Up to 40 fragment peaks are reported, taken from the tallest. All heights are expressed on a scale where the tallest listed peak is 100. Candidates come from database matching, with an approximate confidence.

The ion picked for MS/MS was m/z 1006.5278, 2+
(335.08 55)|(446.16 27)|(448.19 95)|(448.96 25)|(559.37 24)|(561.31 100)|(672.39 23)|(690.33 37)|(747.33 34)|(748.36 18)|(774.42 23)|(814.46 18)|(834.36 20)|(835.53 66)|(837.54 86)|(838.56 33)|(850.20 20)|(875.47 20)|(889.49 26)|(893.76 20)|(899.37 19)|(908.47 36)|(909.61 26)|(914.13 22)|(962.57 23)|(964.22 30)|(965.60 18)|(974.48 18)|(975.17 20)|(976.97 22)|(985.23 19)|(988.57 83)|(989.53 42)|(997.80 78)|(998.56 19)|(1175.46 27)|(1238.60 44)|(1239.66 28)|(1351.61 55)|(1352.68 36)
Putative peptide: LIYDGVIDNTAPDFLAFK
How sure: 90%
Not ruled out: n/a
Modified residues: none | Mass error: +5.4 ppm | Share of listed intensity explained: 36% | Cleavages seen: 6 of 17 | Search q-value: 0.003
Marked peaks:
| m/z | ion |
|---|---|
| 837.54 | y7 |
| 908.47 | y8 |
| 1238.60 | y11 |
| 1351.61 | y12 |
| 893.76 | y16 2+ |
| 774.42 | b7 |
| 889.49 | b8 |
| 1175.46 | b11 |
| 997.80 | prec-H2O 2+ |
| 838.56 | y7 iso1 |
| 909.61 | y8 iso1 |
| 1239.66 | y11 iso1 |
| 1352.68 | y12 iso1 |

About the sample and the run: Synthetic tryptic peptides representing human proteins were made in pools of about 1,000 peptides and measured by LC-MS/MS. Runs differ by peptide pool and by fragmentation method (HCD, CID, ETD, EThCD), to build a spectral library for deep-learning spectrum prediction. Sample conditions: run type: standard; material: synthetic tryptic peptide pool. These are CID spectra acquired on Orbitrap Fusion ETD. Fragment m/z values are accurate only to about 0.5. Source: synthetic peptides.